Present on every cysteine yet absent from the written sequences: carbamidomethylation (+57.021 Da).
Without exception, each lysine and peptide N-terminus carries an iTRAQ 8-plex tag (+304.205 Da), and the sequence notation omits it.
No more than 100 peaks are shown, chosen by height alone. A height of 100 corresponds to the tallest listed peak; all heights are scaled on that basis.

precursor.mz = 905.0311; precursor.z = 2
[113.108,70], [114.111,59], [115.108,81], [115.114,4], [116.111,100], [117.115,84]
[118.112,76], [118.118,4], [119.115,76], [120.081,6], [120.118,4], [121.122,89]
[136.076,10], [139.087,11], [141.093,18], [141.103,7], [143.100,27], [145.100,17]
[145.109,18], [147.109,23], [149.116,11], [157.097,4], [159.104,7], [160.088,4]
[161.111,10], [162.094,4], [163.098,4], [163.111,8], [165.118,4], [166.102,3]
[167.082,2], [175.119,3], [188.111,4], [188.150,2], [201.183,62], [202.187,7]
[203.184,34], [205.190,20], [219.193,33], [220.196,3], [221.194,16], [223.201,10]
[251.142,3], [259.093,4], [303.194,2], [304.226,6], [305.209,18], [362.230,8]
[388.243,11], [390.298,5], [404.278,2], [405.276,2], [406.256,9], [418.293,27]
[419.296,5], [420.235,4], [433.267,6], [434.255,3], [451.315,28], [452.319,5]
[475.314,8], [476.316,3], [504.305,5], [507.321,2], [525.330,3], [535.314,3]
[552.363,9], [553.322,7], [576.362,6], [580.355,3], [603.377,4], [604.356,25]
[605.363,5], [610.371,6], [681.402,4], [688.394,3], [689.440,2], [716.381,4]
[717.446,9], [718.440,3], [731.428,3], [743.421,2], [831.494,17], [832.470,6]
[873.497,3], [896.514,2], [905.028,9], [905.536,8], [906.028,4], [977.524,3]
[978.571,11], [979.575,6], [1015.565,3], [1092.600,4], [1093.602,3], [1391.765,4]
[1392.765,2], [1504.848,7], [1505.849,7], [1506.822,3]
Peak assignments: 451.315 is y1 +K, 552.363 is y2 +T, 681.402 is y3 +E, 978.571 is y6 +PSL, 1391.765 is y10, 418.293 is b1 +L, 475.314 is b2 +G, 604.356 is b3 +E, 717.446 is b4 +I, 1015.565 is b7 +NPS, 390.298 is a1, 576.362 is a3, 896.514 is parent-NH3++, 905.028 is parent++, 305.209 is cleaved tag, 113.108 is reporter ion, 114.111 is reporter ion, 115.108 is reporter ion, 115.114 is reporter ion, 116.111 is reporter ion, 117.115 is reporter ion, 118.112 is reporter ion, 118.118 is reporter ion, 119.115 is reporter ion, 120.118 is reporter ion, 121.122 is reporter ion, 419.296 is b1 isotope, 452.319 is y1 isotope, 476.316 is b2 isotope, 605.363 is b3 isotope, 905.536 is parent++ isotope, 979.575 is y6 isotope, 1392.765 is y10 isotope
Sequence: LGEINPSLETK
Confidence in the match: almost certain
Modifications: only the fixed ones
Formula: C66[13C]14H137N19[15N]2O25
Theoretical neutral mass: 1808.0505 Da
Share of listed intensity explained: 60%
Measured neutral mass: 1808.048 Da
Order not shown by the fragments: P6-S7

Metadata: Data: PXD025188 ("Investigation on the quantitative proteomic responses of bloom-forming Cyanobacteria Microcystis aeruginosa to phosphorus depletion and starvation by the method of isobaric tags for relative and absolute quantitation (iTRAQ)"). Source species: Microcystis aeruginosa. Cells ground in liquid nitrogen, TCA/acetone precipitation, SDT lysis, FASP trypsin digestion, 8-plex iTRAQ labelling, pooled, SCX fractionation into 15 fractions, C18 nanoLC-MS/MS (60 min) on Q Exactive, positive mode, top-10 HCD. The protease here was trypsin. Which instrument and fragmentation? Q Exactive HF and HCD.